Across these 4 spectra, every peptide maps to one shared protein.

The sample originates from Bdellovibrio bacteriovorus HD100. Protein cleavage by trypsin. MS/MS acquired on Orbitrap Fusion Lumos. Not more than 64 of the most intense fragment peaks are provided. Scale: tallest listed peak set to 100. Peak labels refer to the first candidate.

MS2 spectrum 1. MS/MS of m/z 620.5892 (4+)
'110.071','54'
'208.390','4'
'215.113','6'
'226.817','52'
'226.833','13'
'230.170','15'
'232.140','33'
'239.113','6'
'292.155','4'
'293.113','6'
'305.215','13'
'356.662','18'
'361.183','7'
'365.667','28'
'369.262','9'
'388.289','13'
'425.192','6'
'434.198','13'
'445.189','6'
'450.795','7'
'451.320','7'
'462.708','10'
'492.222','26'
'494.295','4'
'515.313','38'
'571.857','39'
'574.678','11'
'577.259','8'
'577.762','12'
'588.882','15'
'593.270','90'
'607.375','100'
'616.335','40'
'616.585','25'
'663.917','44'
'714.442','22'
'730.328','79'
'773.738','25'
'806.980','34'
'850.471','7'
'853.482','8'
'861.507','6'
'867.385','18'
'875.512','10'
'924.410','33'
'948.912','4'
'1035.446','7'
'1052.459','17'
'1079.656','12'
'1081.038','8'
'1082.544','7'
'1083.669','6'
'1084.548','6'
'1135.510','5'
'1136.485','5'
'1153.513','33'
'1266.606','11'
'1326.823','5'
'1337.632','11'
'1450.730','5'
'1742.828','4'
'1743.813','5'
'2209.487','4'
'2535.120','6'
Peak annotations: y2 (232.140), y3 (361.183), y4 (492.222), y5 (593.270), y6 (730.328), y6^2 (365.667), y7 (867.385), y7^2 (434.198), y8 (924.410), y8^2 (462.708), y9 (1052.459), y10 (1153.513), y10^2 (577.259), y11 (1266.606), y12 (1337.632), y13 (1450.730), y15 (1742.828), b1^2 (369.262), b2^2 (450.795), b3^2 (515.313), b4^2 (571.857), b5^2 (607.375), b6 (1326.823), b6^2 (663.917), b7^2 (714.442), b9^2 (806.980), b10^2 (875.512), y2-17 (215.113), y6-18^2 (356.662), y7-18^2 (425.192), y9-17 (1035.446), y10-18 (1135.510), y10-17 (1136.485), prec-17^4 (616.335), int. HT (239.113), int. YE (293.113), imm. H (110.071), tag ion (305.215), prec-17^4+i (616.585)
Best hit: (+304.21)-K(+304.21)YELAITQGHHTMEGR
P(correct): 99%

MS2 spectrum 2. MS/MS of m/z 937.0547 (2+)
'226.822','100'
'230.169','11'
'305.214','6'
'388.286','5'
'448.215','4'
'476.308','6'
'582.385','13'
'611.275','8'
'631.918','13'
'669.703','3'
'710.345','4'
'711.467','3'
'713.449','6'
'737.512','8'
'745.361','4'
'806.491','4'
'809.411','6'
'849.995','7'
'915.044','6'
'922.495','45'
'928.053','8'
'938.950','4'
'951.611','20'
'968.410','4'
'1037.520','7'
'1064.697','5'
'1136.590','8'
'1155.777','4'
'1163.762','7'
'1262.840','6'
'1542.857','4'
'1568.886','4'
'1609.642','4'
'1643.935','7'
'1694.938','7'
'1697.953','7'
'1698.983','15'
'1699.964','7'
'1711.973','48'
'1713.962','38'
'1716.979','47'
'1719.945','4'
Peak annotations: y4 (448.215), y5 (611.275), y6 (710.345), y7 (809.411), y8 (922.495), y9 (1037.520), y10 (1136.590), b1 (737.512), b3 (951.611), b4 (1064.697), b5 (1163.762), b5^2 (582.385), b6^2 (631.918), b7^2 (713.449), b10 (1698.983), b10^2 (849.995), prec-18^2 (928.053), tag ion (305.214)
Best hit: (+304.21)-K(+304.21)VDLVVYTGDR
P(correct): 99%

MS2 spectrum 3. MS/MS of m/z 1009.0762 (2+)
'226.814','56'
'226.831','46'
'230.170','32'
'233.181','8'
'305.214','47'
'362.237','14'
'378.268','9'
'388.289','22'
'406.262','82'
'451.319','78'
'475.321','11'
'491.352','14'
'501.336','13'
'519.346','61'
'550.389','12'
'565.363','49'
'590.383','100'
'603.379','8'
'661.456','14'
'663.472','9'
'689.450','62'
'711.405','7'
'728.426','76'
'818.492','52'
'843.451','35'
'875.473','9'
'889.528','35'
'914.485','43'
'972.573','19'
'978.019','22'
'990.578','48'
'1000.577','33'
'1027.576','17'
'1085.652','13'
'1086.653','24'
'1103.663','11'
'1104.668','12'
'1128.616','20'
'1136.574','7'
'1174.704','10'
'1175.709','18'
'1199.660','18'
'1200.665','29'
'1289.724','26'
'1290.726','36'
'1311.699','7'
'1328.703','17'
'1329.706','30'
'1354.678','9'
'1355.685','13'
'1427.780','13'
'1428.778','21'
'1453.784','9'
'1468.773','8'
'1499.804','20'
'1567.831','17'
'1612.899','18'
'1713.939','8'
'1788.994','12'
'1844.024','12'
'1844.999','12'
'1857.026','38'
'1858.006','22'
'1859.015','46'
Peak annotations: y1 (451.319), y2 (565.363), y3 (728.426), y4 (843.451), y5 (914.485), y6 (1027.576), y7 (1128.616), y8 (1199.660), y9 (1328.703), y10 (1427.780), b1 (406.262), b2 (519.346), b3 (590.383), b4 (689.450), b5 (818.492), b6 (889.528), b7 (990.578), b8 (1103.663), b9 (1174.704), b10 (1289.724), y3-17 (711.405), b2-18 (501.336), b7-18 (972.573), b8-18 (1085.652), a1 (378.268), a2 (491.352), a4 (661.456), tag ion (305.214), b8+i (1104.668), b10+i (1290.726), y10+i (1428.778)
Best hit: (+304.21)-TIAVEATLADYNK(+304.21)
P(correct): 99%

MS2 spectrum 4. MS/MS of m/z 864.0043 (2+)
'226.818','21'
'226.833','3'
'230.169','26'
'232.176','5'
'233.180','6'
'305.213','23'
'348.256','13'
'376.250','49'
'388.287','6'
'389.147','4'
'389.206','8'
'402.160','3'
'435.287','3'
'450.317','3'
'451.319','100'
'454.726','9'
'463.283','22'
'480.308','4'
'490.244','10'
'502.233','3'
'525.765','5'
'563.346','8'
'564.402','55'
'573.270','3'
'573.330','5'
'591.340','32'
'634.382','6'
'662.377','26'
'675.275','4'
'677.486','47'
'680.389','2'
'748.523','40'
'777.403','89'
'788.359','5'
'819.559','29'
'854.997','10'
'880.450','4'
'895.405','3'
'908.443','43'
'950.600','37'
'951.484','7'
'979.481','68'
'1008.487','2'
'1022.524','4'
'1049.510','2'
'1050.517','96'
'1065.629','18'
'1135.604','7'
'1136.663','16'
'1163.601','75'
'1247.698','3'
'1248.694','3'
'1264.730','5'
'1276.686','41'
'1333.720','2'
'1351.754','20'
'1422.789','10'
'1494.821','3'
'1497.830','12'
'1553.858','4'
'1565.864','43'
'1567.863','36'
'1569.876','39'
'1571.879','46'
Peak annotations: y1 (451.319), y2 (564.402), y3 (677.486), y4 (748.523), y5 (819.559), y6 (950.600), y7 (1065.629), y8 (1136.663), y9 (1264.730), y10 (1351.754), b1 (376.250), b2 (463.283), b3 (591.340), b4 (662.377), b5 (777.403), b6 (908.443), b7 (979.481), b8 (1050.517), b9 (1163.601), b10 (1276.686), y9-17 (1247.698), b3-18 (573.330), a1 (348.256), a2 (435.287), a3 (563.346), a4 (634.382), a6 (880.450), a7 (951.484), a8 (1022.524), a9 (1135.604), a10 (1248.694), prec-18^2 (854.997), int. ADMA (389.147), int. SQAD (402.160), tag ion (305.213)
Best hit: (+304.21)-ASQADMAALIK(+304.21)
P(correct): 99%

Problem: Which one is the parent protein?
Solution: Molybdopterin oxidoreductase, iron-sulfur binding subunit (hmoA, Q6MML9).

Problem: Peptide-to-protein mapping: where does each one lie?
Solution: ASQADMAALIK (417-427), KVDLVVYTGDR (460-470), KYELAITQGHHTMEGR (732-747), TIAVEATLADYNK (748-760).

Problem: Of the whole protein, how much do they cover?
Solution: They cover 5% of the protein, 51 of its 1033 residues.